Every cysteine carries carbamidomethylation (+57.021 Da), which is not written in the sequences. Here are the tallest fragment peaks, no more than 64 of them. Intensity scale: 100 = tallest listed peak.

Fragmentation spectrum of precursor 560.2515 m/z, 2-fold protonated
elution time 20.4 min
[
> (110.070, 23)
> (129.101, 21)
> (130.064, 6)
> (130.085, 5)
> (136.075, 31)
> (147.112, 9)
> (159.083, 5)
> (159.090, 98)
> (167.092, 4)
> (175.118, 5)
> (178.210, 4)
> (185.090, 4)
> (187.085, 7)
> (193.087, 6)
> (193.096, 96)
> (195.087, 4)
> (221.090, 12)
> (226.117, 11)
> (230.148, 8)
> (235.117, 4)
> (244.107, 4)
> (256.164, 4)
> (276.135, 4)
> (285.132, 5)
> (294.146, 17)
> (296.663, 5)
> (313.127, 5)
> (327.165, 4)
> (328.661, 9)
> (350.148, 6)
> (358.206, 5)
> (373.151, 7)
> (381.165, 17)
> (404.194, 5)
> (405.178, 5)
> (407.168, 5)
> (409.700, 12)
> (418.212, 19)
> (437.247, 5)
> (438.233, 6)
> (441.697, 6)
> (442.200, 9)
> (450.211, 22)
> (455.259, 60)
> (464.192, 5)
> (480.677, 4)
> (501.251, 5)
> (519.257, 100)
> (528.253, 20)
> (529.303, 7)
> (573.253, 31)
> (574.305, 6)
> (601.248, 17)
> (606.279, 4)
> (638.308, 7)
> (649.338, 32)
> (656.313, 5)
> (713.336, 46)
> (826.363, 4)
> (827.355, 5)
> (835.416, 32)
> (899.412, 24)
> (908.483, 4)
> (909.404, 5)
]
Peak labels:
110.070: imm(H)
129.101: y1-18
130.085: y1-17
136.075: imm(Y)
147.112: y1
159.090: imm(W)
167.092: int GH-28
193.096: a2
195.087: int GH
221.090: b2
226.117: int PQ
230.148: y2-64
235.117: int HP
244.107: int WG
276.135: y2-18
294.146: y2
296.663: y5-64(2+)
328.661: y5(2+)
350.148: int YW
358.206: y3-64
373.151: int PQM[Oxidation]
381.165: int WGH
404.194: y3-18
405.178: y3-17
407.168: b3
418.212: y7-64(2+)
441.697: y7-17(2+)
450.211: y7(2+)
455.259: y4-64
464.192: b4
519.257: y4
528.253: precursor-64(2+)
573.253: a5
601.248: b5
649.338: y6-64
656.313: y5
713.336: y6
826.363: b7
835.416: y7-64
899.412: y7
Candidate sequences:
  GYWGHPQM[Oxidation]K [0.99]
Modifications: oxidation on M8 | Calculated monoisotopic mass: 1118.4967 Da | Mass error: -7.4 ppm | Matched intensity: 86% | Bond coverage: 6 of 8 | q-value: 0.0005 | Measured neutral mass: 1118.488 Da | Termini: one end was not made by the enzyme

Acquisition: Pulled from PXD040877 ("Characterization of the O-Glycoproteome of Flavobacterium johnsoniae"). The sample comes from Flavobacterium johnsoniae UW101. The sample: strain: UW101; material: soluble fraction; extract: SDS-PAGE gel bands, trypsin digest. Peptides were generated by digestion with trypsin. Run on Orbitrap Fusion Lumos.